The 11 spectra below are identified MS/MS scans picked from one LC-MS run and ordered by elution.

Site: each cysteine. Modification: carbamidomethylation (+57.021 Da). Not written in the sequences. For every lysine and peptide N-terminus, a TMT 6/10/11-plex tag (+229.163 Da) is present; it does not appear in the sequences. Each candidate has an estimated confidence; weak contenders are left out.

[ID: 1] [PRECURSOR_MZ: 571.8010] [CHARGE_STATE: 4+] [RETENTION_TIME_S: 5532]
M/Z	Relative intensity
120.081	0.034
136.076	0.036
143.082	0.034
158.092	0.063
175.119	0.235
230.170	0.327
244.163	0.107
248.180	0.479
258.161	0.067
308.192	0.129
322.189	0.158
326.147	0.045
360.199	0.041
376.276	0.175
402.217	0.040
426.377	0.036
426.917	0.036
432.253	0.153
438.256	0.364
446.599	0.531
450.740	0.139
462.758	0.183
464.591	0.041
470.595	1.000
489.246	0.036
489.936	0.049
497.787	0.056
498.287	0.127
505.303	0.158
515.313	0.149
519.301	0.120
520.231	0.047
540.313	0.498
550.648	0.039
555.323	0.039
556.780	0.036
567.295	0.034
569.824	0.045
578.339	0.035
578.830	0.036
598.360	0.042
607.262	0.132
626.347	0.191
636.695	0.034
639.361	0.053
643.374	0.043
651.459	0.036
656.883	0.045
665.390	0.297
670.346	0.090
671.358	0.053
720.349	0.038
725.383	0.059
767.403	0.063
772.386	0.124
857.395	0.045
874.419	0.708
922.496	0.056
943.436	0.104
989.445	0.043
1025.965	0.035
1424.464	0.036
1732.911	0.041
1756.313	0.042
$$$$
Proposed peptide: REQPPSLTRN(+0.98)GPLSCGQR picked at isotope +1
Probability: 90%
Next best: none close
Fragment annotation:
| m/z | ion |
|---|---|
| 158.09 | y(1)-NH3 |
| 175.12 | y(1) |
| 230.17 | whole tag |
| 258.16 | b(2)++ |
| 322.19 | b(3)++ |
| 360.20 | y(3) |
| 432.25 | b(9)+++ |
| 462.76 | b(6)++ |
| 470.60 | b(10)+++ |
| 498.29 | b(2)-NH3 |
| 515.31 | b(2) |
| 519.30 | b(7)++ |
| 520.23 | y(4) |
| 555.32 | int(PSLTR) |
| 567.30 | p-NH3++++ |
| 569.82 | b(8)++ |
| 607.26 | y(5) |
| 626.35 | b(3)-NH3 |
| 639.36 | b(9)-NH3++ |
| 643.37 | b(3) |
| 720.35 | y(6) |
| 725.38 | b(11)-NH3++ |
| 772.39 | y(14)++ |
| 857.40 | y(8)-NH3 |
| 874.42 | y(8) |
| 989.45 | y(9) |

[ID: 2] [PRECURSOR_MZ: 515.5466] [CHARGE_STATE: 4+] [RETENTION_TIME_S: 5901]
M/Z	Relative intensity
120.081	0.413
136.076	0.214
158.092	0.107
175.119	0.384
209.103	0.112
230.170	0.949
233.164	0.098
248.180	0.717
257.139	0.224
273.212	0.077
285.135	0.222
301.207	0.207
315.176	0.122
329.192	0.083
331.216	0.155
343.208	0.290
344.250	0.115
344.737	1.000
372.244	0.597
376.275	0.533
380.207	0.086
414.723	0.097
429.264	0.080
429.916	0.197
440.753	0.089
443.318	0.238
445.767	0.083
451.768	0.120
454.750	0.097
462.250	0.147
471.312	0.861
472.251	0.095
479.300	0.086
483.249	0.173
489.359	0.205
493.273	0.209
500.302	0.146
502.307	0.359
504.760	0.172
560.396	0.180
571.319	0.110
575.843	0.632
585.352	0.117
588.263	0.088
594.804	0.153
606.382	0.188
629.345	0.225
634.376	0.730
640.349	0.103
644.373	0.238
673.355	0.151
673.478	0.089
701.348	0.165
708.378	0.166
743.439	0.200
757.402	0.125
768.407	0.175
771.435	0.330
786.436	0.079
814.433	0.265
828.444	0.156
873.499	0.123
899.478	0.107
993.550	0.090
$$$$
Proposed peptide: AAVYHHFISDGVRK picked at isotope +1
Probability: 99%
Next best: none close
Fragment annotation:
| m/z | ion |
|---|---|
| 120.08 | immonium F |
| 136.08 | immonium Y |
| 230.17 | whole tag |
| 257.14 | int(HF-CO) |
| 273.21 | a(1) |
| 285.14 | int(HF) |
| 301.21 | b(1) |
| 344.25 | a(2) |
| 344.74 | y(4)++ |
| 372.24 | b(2) |
| 376.28 | y(1) |
| 429.92 | y(9)+++ |
| 443.32 | a(3) |
| 445.77 | y(6)++ |
| 454.75 | b(6)++ |
| 471.31 | b(3) |
| 502.31 | y(7)++ |
| 575.84 | y(8)++ |
| 606.38 | a(4) |
| 634.38 | b(4) |
| 644.37 | y(9)++ |
| 743.44 | a(5) |
| 771.44 | b(5) |
| 873.50 | y(6)-NH3 |

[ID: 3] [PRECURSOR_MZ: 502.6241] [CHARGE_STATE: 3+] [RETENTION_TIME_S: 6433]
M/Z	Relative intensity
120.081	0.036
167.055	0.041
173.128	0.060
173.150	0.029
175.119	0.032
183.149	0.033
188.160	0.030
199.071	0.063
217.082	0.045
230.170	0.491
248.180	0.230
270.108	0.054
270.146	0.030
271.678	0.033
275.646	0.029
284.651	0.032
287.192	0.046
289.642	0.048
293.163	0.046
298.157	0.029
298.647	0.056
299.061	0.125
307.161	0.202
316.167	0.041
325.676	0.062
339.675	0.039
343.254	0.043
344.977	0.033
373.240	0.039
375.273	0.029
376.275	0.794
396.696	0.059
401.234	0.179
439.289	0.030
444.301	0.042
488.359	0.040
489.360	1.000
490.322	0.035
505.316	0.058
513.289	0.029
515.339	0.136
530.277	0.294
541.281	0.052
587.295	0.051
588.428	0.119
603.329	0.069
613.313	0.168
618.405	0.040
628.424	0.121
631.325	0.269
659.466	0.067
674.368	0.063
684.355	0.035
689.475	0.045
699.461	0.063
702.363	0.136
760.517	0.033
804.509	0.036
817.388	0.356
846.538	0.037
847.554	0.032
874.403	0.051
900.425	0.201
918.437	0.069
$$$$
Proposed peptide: GNETADTVLK
Probability: 99%
Next best: none close
Fragment annotation:
| m/z | ion |
|---|---|
| 199.07 | int(DT-H2O) |
| 217.08 | int(DT) |
| 230.17 | whole tag |
| 287.19 | b(1) |
| 373.24 | a(2) |
| 376.28 | y(1) |
| 401.23 | b(2) |
| 489.36 | y(2) |
| 530.28 | b(3) |
| 588.43 | y(3) |
| 603.33 | a(4) |
| 613.31 | b(4)-H2O |
| 631.33 | b(4) |
| 674.37 | a(5) |
| 684.36 | b(5)-H2O |
| 689.48 | y(4) |
| 702.36 | b(5) |
| 804.51 | y(5) |
| 817.39 | b(6) |
| 900.43 | b(7)-H2O |
| 918.44 | b(7) |

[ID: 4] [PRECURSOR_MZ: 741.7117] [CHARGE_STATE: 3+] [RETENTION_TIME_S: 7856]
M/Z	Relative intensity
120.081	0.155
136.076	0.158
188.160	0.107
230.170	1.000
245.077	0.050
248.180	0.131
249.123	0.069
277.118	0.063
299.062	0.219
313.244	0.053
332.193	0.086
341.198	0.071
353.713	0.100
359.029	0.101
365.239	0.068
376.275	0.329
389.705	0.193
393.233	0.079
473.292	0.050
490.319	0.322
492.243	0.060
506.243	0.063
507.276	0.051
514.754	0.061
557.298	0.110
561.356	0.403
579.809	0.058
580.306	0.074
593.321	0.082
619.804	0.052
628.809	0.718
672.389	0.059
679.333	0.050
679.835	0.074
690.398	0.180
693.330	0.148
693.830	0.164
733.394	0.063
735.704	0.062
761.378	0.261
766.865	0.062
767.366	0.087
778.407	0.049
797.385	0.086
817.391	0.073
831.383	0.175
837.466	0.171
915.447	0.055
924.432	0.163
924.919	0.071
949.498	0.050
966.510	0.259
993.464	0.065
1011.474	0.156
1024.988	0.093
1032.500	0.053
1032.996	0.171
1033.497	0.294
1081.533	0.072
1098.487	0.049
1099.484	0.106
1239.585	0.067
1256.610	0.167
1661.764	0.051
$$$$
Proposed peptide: YGGRDYSLDEFEANK picked at isotope +1
Probability: 99%
Next best: none close
Fragment annotation:
| m/z | ion |
|---|---|
| 120.08 | immonium F |
| 136.08 | immonium Y |
| 230.17 | whole tag |
| 245.08 | int(DE) |
| 249.12 | int(EF-CO) |
| 277.12 | int(EF) |
| 332.19 | b(4)++ |
| 365.24 | a(1) |
| 376.28 | y(1) |
| 389.71 | b(5)++ |
| 393.23 | b(1) |
| 473.29 | y(2)-NH3 |
| 490.32 | y(2) |
| 506.24 | b(7)-NH3++ |
| 507.28 | b(3) |
| 514.75 | b(7)++ |
| 561.36 | y(3) |
| 619.80 | b(9)-H2O++ |
| 628.81 | b(9)++ |
| 672.39 | y(4)-H2O |
| 690.40 | y(4) |
| 693.33 | b(10)++ |
| 693.83 | b(10)++ 13C |
| 735.70 | p-NH3+++ |
| 761.38 | b(5)-NH3 |
| 766.87 | b(11)++ |
| 767.37 | b(11)++ 13C |
| 778.41 | b(5) |
| 831.38 | b(12)++ |
| 837.47 | y(5) |
| 915.45 | y(14)++ |
| 924.43 | b(6)-NH3 |
| 966.51 | y(6) |
| 1011.47 | b(7)-NH3 |
| 1081.53 | y(7) |
| 1239.59 | b(9)-NH3 |
| 1256.61 | b(9) |
| 1661.76 | b(12) |

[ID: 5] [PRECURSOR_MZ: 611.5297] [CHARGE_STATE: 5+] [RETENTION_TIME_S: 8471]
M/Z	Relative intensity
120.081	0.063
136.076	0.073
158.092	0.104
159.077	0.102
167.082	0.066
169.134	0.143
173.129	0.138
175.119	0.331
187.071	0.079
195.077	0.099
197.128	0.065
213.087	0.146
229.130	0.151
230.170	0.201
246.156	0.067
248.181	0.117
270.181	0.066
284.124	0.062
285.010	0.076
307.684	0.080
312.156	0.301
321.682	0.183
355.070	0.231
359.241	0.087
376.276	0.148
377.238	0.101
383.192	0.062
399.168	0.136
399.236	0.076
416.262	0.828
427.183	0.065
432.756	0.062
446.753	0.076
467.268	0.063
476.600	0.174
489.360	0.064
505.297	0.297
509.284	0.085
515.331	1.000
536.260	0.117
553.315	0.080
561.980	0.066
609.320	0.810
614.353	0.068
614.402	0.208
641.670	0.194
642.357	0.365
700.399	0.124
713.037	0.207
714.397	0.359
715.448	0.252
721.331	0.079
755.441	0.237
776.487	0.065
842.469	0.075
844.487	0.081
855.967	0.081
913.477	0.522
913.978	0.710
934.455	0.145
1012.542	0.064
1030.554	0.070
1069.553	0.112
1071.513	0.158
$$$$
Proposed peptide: FQHLHGRPPQPWDPVDAETVVGLAR picked at isotope +2
Probability: 99%
Next best: none close
Fragment annotation:
| m/z | ion |
|---|---|
| 120.08 | immonium F |
| 158.09 | y(1)-NH3 |
| 159.08 | int(DA-CO) |
| 169.13 | int(PV-CO) |
| 175.12 | y(1) |
| 187.07 | int(DA) |
| 197.13 | int(PV) |
| 213.09 | int(DP) |
| 229.13 | y(2)-NH3 |
| 230.17 | whole tag |
| 246.16 | y(2) |
| 270.18 | int(VGL) |
| 312.16 | int(DPV) |
| 321.68 | b(3)++ |
| 359.24 | y(3) |
| 377.24 | b(1) |
| 383.19 | int(PVDA) |
| 399.17 | int(PWD) |
| 399.24 | y(4)-NH3 |
| 416.26 | y(4) |
| 427.18 | int(DPVD) |
| 446.75 | b(5)++ |
| 476.60 | b(10)+++ |
| 505.30 | b(2) |
| 515.33 | y(5) |
| 553.32 | b(7)++ |
| 609.32 | b(13)+++ |
| 614.40 | y(6) |
| 641.67 | b(14)+++ |
| 642.36 | b(3) |
| 713.04 | b(16)+++ |
| 714.40 | b(10)++ |
| 715.45 | y(7) |
| 721.33 | int(PPQPWD) |
| 755.44 | b(4) |
| 844.49 | y(8) |
| 855.97 | b(12)++ |
| 913.48 | b(13)++ |
| 913.98 | b(13)++ 13C |
| 1012.54 | y(10)-H2O |
| 1030.55 | y(10) |

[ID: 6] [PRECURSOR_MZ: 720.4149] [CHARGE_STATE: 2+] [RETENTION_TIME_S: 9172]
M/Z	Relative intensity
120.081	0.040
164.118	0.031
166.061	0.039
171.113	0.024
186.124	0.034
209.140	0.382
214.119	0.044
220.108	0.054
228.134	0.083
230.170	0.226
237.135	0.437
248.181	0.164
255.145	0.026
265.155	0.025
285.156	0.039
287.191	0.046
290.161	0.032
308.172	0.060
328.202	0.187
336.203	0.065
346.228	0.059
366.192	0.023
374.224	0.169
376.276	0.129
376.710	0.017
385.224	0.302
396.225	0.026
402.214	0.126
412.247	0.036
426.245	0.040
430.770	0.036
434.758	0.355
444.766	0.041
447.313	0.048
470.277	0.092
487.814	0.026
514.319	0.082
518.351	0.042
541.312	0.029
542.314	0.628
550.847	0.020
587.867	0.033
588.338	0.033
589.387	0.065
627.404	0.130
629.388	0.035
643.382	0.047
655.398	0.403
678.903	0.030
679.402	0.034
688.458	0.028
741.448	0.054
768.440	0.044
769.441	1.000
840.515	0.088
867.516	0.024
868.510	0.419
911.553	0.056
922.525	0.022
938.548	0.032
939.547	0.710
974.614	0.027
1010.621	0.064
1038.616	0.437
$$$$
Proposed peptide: GSPAINVAVHVF
Probability: 99%
Next best: none close
Fragment annotation:
| m/z | ion |
|---|---|
| 120.08 | immonium F |
| 171.11 | int(VA) |
| 186.12 | int(NV-CO) |
| 209.14 | int(VH-CO) |
| 214.12 | int(NV) |
| 228.13 | int(IN) |
| 230.17 | whole tag |
| 237.14 | int(VH) |
| 265.16 | y(2) |
| 285.16 | int(NVA) |
| 287.19 | b(1) |
| 308.17 | int(AVH) |
| 336.20 | int(VHV) |
| 346.23 | a(2) |
| 374.22 | b(2) |
| 396.23 | int(PAIN) |
| 402.21 | y(3) |
| 514.32 | a(4) |
| 542.31 | b(4) |
| 588.34 | b(10)++ |
| 627.40 | a(5) |
| 655.40 | b(5) |
| 741.45 | a(6) |
| 769.44 | b(6) |
| 840.52 | a(7) |
| 868.51 | b(7) |
| 911.55 | a(8) |
| 922.53 | b(8)-NH3 |
| 939.55 | b(8) |
| 1010.62 | a(9) |
| 1038.62 | b(9) |

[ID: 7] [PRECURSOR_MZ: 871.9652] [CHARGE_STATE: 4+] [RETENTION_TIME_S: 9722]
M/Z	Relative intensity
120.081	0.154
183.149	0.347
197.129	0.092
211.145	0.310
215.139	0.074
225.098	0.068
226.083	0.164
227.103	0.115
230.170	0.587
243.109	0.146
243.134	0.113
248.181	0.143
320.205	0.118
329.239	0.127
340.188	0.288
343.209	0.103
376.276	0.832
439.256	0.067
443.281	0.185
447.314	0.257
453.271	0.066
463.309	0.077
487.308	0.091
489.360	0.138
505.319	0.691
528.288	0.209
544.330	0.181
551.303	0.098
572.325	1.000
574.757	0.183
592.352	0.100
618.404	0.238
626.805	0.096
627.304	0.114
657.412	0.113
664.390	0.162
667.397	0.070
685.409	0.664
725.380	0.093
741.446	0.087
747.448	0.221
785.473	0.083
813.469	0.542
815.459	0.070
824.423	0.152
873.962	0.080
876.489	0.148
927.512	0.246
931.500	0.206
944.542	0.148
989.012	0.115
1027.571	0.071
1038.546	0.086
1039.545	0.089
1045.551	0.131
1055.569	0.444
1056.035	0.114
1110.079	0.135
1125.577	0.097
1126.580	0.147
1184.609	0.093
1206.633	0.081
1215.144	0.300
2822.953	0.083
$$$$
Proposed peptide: VNELQNQPLELDTMLRNEQLEEIEK picked at isotope +1
Probability: 99%
Next best: none close
Fragment annotation:
| m/z | ion |
|---|---|
| 183.15 | int(PL-CO) |
| 211.15 | int(PL) |
| 215.14 | int(EL-CO) |
| 230.17 | whole tag |
| 243.11 | int(QN) |
| 243.13 | int(EL) |
| 329.24 | b(1) |
| 340.19 | int(PLE) |
| 376.28 | y(1) |
| 443.28 | b(2) |
| 453.27 | int(PLEL) |
| 487.31 | y(2)-H2O |
| 505.32 | y(2) |
| 544.33 | a(3) |
| 572.33 | b(3) |
| 618.40 | y(3) |
| 657.41 | a(4) |
| 667.40 | b(4)-H2O |
| 685.41 | b(4) |
| 747.45 | y(4) |
| 785.47 | a(5) |
| 813.47 | b(5) |
| 815.46 | y(11)++ |
| 876.49 | y(5) |
| 927.51 | b(6) |
| 931.50 | y(13)++ |
| 989.01 | y(14)++ |
| 1027.57 | a(7) |
| 1038.55 | b(7)-NH3 |
| 1039.55 | b(7)-NH3 13C |
| 1045.55 | y(15)++ |
| 1055.57 | b(7) |
| 1110.08 | y(16)++ |
| 1206.63 | y(18)-NH3++ |
| 1215.14 | y(18)++ |

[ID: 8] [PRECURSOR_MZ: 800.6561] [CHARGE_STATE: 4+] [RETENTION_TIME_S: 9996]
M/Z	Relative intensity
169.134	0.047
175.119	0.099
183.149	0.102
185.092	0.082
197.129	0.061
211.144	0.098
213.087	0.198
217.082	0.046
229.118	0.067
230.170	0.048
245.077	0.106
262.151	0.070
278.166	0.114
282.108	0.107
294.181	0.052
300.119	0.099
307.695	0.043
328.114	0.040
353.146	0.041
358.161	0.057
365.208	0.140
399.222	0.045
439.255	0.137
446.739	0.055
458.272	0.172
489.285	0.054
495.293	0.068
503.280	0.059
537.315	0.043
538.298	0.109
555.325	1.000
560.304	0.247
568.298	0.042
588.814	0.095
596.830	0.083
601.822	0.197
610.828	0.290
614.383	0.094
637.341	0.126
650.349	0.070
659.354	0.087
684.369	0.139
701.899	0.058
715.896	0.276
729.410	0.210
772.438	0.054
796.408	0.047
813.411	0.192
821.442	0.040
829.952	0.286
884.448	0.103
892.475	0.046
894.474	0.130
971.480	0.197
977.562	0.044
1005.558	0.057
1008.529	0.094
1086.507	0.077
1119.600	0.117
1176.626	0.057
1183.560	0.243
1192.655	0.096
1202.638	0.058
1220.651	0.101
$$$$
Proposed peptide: RLDDYLNTPLLDEIDPDSAEEPPVSR picked at isotope +1
Probability: 99%
Next best: none close
Fragment annotation:
| m/z | ion |
|---|---|
| 169.13 | int(PV-CO) |
| 175.12 | y(1) |
| 183.15 | int(PL-CO) |
| 185.09 | int(DP-CO) |
| 197.13 | int(PV) |
| 211.14 | int(PL) |
| 213.09 | int(DP) |
| 217.08 | int(DE-CO) |
| 229.12 | int(LD) |
| 230.17 | whole tag |
| 245.08 | int(DE) |
| 262.15 | y(2) |
| 278.17 | y(5)++ |
| 282.11 | int(PDS-H2O) |
| 294.18 | int(PPV) |
| 300.12 | int(PDS) |
| 307.70 | b(3)++ |
| 328.11 | int(DPD) |
| 358.16 | int(LDE) |
| 365.21 | b(4)++ |
| 439.26 | int(PLLD) |
| 446.74 | b(5)++ |
| 458.27 | y(4) |
| 503.28 | b(6)++ |
| 537.32 | y(5)-H2O |
| 538.30 | y(5)-NH3 |
| 555.33 | y(5) |
| 560.30 | b(7)++ |
| 568.30 | int(PLLDE) |
| 601.82 | b(8)-H2O++ |
| 610.83 | b(8)++ |
| 614.38 | b(3) |
| 650.35 | b(9)-H2O++ |
| 659.35 | b(9)++ |
| 684.37 | y(6) |
| 715.90 | b(10)++ |
| 729.41 | b(4) |
| 772.44 | b(11)++ |
| 813.41 | y(7) |
| 821.44 | b(12)-NH3++ |
| 829.95 | b(12)++ |
| 884.45 | y(8) |
| 892.48 | b(5) |
| 894.47 | b(13)++ |
| 971.48 | y(9) |
| 977.56 | a(6) |
| 1005.56 | b(6) |
| 1008.53 | b(15)++ |
| 1086.51 | y(10) |
| 1119.60 | b(7) |
| 1183.56 | y(11) |
| 1192.66 | a(8) |
| 1202.64 | b(8)-H2O |
| 1220.65 | b(8) |

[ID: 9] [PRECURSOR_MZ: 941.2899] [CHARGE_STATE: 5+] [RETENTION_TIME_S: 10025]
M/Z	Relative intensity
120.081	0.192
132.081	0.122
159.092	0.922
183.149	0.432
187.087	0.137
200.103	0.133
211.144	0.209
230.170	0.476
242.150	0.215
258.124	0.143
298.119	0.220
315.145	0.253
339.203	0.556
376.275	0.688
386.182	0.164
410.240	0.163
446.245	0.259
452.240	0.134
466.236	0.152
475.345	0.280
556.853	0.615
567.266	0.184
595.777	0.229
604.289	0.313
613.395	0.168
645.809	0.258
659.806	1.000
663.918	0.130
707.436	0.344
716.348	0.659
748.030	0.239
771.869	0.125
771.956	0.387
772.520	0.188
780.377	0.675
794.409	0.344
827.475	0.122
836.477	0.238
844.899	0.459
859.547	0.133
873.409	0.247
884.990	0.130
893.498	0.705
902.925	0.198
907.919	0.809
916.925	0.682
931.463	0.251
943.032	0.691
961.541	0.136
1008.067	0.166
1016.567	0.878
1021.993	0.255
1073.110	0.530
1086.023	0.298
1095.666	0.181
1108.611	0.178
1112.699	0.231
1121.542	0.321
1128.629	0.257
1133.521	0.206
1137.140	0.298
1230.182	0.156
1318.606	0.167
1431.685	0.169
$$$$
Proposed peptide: YLCGAHSDGQLQEGSPIQAWQLFVNEESTIPRSPTVVK picked at isotope +2
Probability: 99%
Next best: none close
Fragment annotation:
| m/z | ion |
|---|---|
| 120.08 | immonium F |
| 159.09 | immonium W |
| 183.15 | int(PI-CO) |
| 200.10 | int(QA) |
| 211.14 | int(PI) |
| 230.17 | whole tag |
| 242.15 | int(QL) |
| 258.12 | int(AW) |
| 315.15 | int(WQ) |
| 339.20 | int(PIQ) |
| 376.28 | y(1) |
| 386.18 | int(QAW) |
| 410.24 | int(PIQA) |
| 466.24 | b(6)++ |
| 475.35 | y(2) |
| 556.85 | y(8)++ |
| 567.27 | b(8)++ |
| 595.78 | b(9)++ |
| 613.40 | y(9)++ |
| 659.81 | b(10)++ |
| 663.92 | y(10)++ |
| 707.44 | y(11)++ |
| 716.35 | b(11)++ |
| 771.87 | b(12)-NH3++ |
| 771.96 | y(12)++ |
| 772.52 | y(5) |
| 780.38 | b(12)++ |
| 794.41 | b(5) |
| 827.48 | y(13)-H2O++ |
| 836.48 | y(13)++ |
| 844.90 | b(13)++ |
| 859.55 | y(6) |
| 873.41 | b(14)++ |
| 884.99 | y(14)-NH3++ |
| 893.50 | y(14)++ |
| 907.92 | b(15)-H2O++ |
| 916.93 | b(15)++ |
| 931.46 | b(6) |
| 943.03 | y(15)++ |
| 1016.57 | y(16)++ |
| 1021.99 | b(17)++ |
| 1073.11 | y(17)++ |
| 1086.02 | b(18)++ |
| 1095.67 | y(8)-NH3 |
| 1112.70 | y(8) |
| 1121.54 | b(19)++ |
| 1128.63 | y(18)-NH3++ |
| 1133.52 | b(8) |
| 1137.14 | y(18)++ |
| 1230.18 | y(19)++ |
| 1318.61 | b(10) |
| 1431.69 | b(11) |

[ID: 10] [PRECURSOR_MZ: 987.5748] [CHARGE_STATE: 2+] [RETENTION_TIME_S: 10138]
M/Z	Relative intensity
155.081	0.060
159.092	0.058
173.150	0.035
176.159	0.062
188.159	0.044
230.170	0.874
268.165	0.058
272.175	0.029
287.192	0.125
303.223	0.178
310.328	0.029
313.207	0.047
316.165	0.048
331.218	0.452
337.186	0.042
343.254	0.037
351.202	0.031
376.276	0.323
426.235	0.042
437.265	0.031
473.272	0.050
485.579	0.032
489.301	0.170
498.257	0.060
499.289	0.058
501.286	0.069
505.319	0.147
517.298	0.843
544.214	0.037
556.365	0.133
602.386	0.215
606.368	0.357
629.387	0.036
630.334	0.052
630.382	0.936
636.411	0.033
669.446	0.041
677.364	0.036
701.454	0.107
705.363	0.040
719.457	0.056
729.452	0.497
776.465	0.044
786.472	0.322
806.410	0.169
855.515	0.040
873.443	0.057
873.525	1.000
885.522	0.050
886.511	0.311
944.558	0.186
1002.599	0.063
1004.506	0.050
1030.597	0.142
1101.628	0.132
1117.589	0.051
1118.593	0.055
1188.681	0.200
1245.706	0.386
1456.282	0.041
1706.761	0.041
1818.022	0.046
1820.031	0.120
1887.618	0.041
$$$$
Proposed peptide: TWLVGPFAPGITEK
Probability: 99%
Next best: none close
Fragment annotation:
| m/z | ion |
|---|---|
| 155.08 | int(GP) |
| 159.09 | immonium W |
| 230.17 | whole tag |
| 268.17 | int(PGI) |
| 303.22 | a(1) |
| 316.17 | int(PFA) |
| 331.22 | b(1) |
| 376.28 | y(1) |
| 489.30 | a(2) |
| 498.26 | int(PGITE) |
| 499.29 | b(2)-H2O |
| 505.32 | y(2) |
| 517.30 | b(2) |
| 602.39 | a(3) |
| 606.37 | y(3) |
| 630.38 | b(3) |
| 701.45 | a(4) |
| 719.46 | y(4) |
| 729.45 | b(4) |
| 776.47 | y(5) |
| 786.47 | b(5) |
| 855.52 | y(6)-H2O |
| 873.53 | y(6) |
| 944.56 | y(7) |
| 1002.60 | a(7) |
| 1030.60 | b(7) |
| 1101.63 | b(8) |
| 1188.68 | y(9) |
| 1245.71 | y(10) |

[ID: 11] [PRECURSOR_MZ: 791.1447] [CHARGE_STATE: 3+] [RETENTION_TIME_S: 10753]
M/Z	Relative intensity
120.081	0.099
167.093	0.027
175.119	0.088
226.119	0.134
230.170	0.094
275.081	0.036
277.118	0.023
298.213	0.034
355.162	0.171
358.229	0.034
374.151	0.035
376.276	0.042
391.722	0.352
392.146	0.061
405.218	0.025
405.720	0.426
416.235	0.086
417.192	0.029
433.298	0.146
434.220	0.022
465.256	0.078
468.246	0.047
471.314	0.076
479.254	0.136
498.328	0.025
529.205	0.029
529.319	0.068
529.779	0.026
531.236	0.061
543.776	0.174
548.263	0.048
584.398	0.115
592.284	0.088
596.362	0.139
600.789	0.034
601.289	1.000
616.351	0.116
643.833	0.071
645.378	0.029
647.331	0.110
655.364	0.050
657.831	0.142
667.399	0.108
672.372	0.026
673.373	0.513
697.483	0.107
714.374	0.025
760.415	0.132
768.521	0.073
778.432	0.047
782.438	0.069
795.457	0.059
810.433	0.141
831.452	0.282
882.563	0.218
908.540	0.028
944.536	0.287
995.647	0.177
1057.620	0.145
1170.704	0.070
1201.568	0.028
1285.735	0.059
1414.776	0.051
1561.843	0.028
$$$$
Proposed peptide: QLLLANLPQELLQAYGK picked at isotope +1
Probability: 99%
Next best: none close
Fragment annotation:
| m/z | ion |
|---|---|
| 230.17 | whole tag |
| 358.23 | b(1) |
| 376.28 | y(1) |
| 433.30 | y(2) |
| 471.31 | b(2) |
| 584.40 | b(3) |
| 596.36 | y(3) |
| 667.40 | y(4) |
| 697.48 | b(4) |
| 768.52 | b(5) |
| 778.43 | y(5)-NH3 |
| 795.46 | y(5) |
| 882.56 | b(6) |
| 908.54 | y(6) |
| 995.65 | b(7) |

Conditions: The biological source of the sample is Homo sapiens. Recorded for this sample: material: lung tissue; clinical group: never-smoker lung adenocarcinoma without EGFR or ALK alteration; extract: tryptic peptides, high-pH reversed-phase fraction, global proteome; fraction: 3. The proteins were cleaved with trypsin. The instrument in this experiment was Q Exactive; ions were fragmented by HCD.